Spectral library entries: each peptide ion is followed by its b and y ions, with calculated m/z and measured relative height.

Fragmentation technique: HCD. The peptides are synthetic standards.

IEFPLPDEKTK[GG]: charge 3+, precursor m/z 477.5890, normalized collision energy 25
243.134 : 769 "b2+", 261.156 : 40 "y1+", 310.174 : 10 "y4++", 362.203 : 60 "y2+", 390.202 : 190 "b3+", 416.214 : 799 "y6++", 472.756 : 90 "y7++", 487.255 : 240 "b4+", 490.298 : 40 "y3+", 521.282 : 320 "y8++",
585.806 : 20 "b10++", 594.817 : 879 "y9++", 600.339 : 150 "b5+", 619.341 : 140 "y4+", 734.368 : 180 "y5+", 831.421 : 999 "y6+", 944.505 : 70 "y7+", 1041.557 : 40 "y8+"

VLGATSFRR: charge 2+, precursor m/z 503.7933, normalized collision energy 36
175.119 : 999 "y1+", 213.160 : 451 "b2+", 270.181 : 329 "b3+", 333.688 : 61 "y5++", 369.206 : 49 "y6++", 397.717 : 402 "y7++", 454.259 : 999 "y8++", 565.320 : 61 "y4+", 666.368 : 195 "y5+", 794.427 : 755 "y7+",
832.468 : 61 "b8+", 907.511 : 146 "y8+"

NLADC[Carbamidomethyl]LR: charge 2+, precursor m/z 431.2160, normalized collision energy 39
175.119 : 509 "y1+", 228.134 : 120 "b2+", 288.203 : 160 "y2+", 299.171 : 20 "b3+", 448.234 : 859 "y3+", 563.261 : 500 "y4+", 634.298 : 999 "y5+", 747.382 : 50 "y6+"

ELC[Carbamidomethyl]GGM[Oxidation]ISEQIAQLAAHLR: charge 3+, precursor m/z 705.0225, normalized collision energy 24
175.119 : 22 "y1+", 243.134 : 100 "b2+", 288.203 : 22 "y2+", 403.165 : 67 "b3+", 404.743 : 11 "y7++", 425.262 : 33 "y3+", 440.262 : 44 "y8++", 496.299 : 67 "y4+", 496.804 : 22 "y9++", 560.833 : 22 "y10++",
567.336 : 89 "y5+", 668.870 : 378 "y12++", 680.420 : 67 "y6+", 725.412 : 266 "y13++", 777.327 : 11 "b7+", 798.930 : 133 "y14++", 808.479 : 67 "y7+", 827.441 : 255 "y15++", 855.951 : 999 "y16++", 879.516 : 78 "y8+",
935.967 : 477 "y17++", 992.600 : 22 "y9+", 1121.460 : 11 "b10+"

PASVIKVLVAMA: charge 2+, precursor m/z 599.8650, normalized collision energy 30
169.097 : 679 "b2+", 221.095 : 949 "y2+", 256.129 : 350 "b3+", 292.133 : 220 "y3+", 355.198 : 450 "b4+", 391.201 : 60 "y4+", 404.768 : 90 "b8++", 454.302 : 80 "b9++", 468.282 : 569 "b5+", 489.821 : 440 "b10++",
555.341 : 140 "b11++", 596.377 : 150 "b6+", 695.445 : 300 "b7+", 731.448 : 180 "y7+", 808.529 : 350 "b8+", 844.532 : 200 "y8+", 907.598 : 460 "b9+", 943.601 : 60 "y9+", 978.635 : 999 "b10+", 1030.633 : 220 "y10+",
1101.670 : 100 "y11+"

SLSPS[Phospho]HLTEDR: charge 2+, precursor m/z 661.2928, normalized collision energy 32
175.119 : 779 "y1+", 201.123 : 999 "b2+", 288.155 : 310 "b3+", 290.146 : 519 "y2+", 385.693 : 480 "y6++", 419.188 : 450 "y3+", 517.719 : 410 "y8++", 520.236 : 639 "y4+", 561.235 : 290 "y9++", 633.320 : 809 "y5+",
770.379 : 350 "y6+"

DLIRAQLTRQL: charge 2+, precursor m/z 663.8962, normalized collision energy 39
132.102 : 310 "y1+", 229.118 : 802 "b2+", 260.160 : 70 "y2+", 342.202 : 169 "b3+", 416.262 : 84 "y3+", 493.299 : 183 "y8++", 498.303 : 211 "b4+", 517.309 : 197 "y4+", 534.320 : 394 "b9++", 549.841 : 647 "y9++",
606.383 : 999 "y10++", 630.393 : 183 "y5+", 697.399 : 338 "b6+", 758.452 : 324 "y6+", 810.483 : 310 "b7+", 829.489 : 774 "y7+", 911.531 : 155 "b8+"

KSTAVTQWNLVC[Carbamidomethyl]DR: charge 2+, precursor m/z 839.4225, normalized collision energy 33
175.119 : 539 "y1+", 216.134 : 140 "b2+", 290.146 : 80 "y2+", 317.182 : 70 "b3+", 388.219 : 150 "b4+", 450.177 : 270 "y3+", 487.287 : 230 "b5+", 549.245 : 230 "y4+", 588.335 : 80 "b6+", 662.329 : 160 "y5+",
716.394 : 40 "b7+", 776.372 : 350 "y6+", 902.473 : 40 "b8+", 962.451 : 609 "y7+", 1090.510 : 330 "y8+", 1191.557 : 999 "y9+", 1290.626 : 300 "y10+", 1361.663 : 150 "y11+", 1462.711 : 120 "y12+", 1549.743 : 90 "y13+"

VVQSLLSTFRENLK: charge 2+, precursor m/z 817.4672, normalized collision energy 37
147.113 : 240 "y1+", 199.144 : 460 "b2+", 260.197 : 80 "y2+", 327.203 : 340 "b3+", 374.240 : 50 "y3+", 414.235 : 180 "b4+", 503.282 : 60 "y4+", 527.319 : 50 "b5+", 554.311 : 50 "y9++", 659.383 : 70 "y5+",
718.399 : 50 "y12++", 806.452 : 120 "y6+", 907.500 : 240 "y7+", 994.532 : 999 "y8+", 1107.616 : 979 "y9+", 1220.700 : 340 "y10+", 1307.732 : 749 "y11+", 1374.738 : 80 "b12+", 1435.790 : 310 "y12+"

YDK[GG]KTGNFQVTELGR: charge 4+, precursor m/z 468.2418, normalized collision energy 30
175.119 : 170 "y1+", 232.140 : 360 "y2+", 279.098 : 140 "b2+", 288.161 : 70 "y5++", 345.224 : 709 "y3+", 356.842 : 20 "b8+++", 399.528 : 30 "b9+++", 461.225 : 130 "b7++", 466.233 : 70 "b11+++", 474.267 : 849 "y4+",
531.290 : 40 "y13+++", 534.759 : 240 "b8++", 575.315 : 999 "y5+", 598.788 : 310 "b9++", 648.323 : 50 "b10++", 649.330 : 40 "b4+", 674.383 : 220 "y6+", 750.378 : 30 "b5+", 921.442 : 50 "b7+", 1068.511 : 30 "b8+"

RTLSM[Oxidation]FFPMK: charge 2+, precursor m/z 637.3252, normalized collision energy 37
147.113 : 869 "y1+", 278.153 : 380 "y2+", 303.157 : 40 "b5++", 371.240 : 100 "b3+", 375.206 : 999 "y3+", 458.272 : 50 "b4+", 522.274 : 90 "y4+", 605.308 : 939 "b5+", 752.376 : 659 "b6+", 899.444 : 450 "b7+",
1127.538 : 30 "b9+"